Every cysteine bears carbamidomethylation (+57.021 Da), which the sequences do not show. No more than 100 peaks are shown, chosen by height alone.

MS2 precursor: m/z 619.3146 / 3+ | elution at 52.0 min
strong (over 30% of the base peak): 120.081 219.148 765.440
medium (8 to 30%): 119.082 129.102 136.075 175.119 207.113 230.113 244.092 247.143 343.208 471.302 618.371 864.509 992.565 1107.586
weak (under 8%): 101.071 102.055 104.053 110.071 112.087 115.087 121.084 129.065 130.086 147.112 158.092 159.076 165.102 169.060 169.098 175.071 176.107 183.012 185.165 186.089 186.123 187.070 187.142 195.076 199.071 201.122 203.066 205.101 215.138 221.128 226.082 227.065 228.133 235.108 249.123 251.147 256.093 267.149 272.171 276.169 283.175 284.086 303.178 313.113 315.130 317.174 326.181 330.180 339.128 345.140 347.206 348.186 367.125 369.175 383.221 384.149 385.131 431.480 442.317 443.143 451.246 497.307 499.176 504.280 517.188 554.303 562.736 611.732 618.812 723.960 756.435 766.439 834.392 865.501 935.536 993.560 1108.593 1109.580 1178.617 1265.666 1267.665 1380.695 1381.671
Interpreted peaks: 175.119 -> y1 | 343.208 -> y3 | 471.302 -> y4 | 765.440 -> y6 | 383.221 -> y6++ | 864.509 -> y7 | 935.536 -> y8 | 992.565 -> y9 | 1107.586 -> y10 | 554.303 -> y10++ | 1178.617 -> y11 | 1265.666 -> y12 | 1380.695 -> y13 | 247.143 -> b2 | 348.186 -> b3 | 158.092 -> y1-NH3 | 326.181 -> y3-NH3 | 330.180 -> b3-H2O | 219.148 -> a2 | 129.065 -> int(GA) | 159.076 -> int(SA) | 169.098 -> int(PA) | 175.071 -> int(DS-CO) | 187.070 -> int(AD) | 203.066 -> int(DS) | 221.128 -> int(FT-CO) | 228.133 -> int(GAV) | 230.113 -> int(TQ) | 244.092 -> int(QD) | 249.123 -> int(FT) | 276.169 -> int(FK) | 315.130 -> int(ADGA) | 345.140 -> int(TQD) | 101.071 -> imm. Q | 112.087 -> imm. R-NH3 | 120.081 -> imm. F | 121.084 -> imm. F isotope | 766.439 -> y6 isotope | 993.560 -> y9 isotope | 1108.593 -> y10 isotope
Candidates:
#1 VFTQDSADGAVFFKPAR, 0.99
Modifications: none
Molecular formula: C85H126N22O25
Precursor mass error: -2.4 ppm
Residues the ladder does not order: V1-F2, P15-A16

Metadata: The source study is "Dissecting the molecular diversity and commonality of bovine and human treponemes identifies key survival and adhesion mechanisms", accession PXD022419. Conditions of this sample: material: cell pellet. The peptides come from proteins digested with trypsin. MS instrument: Q Exactive.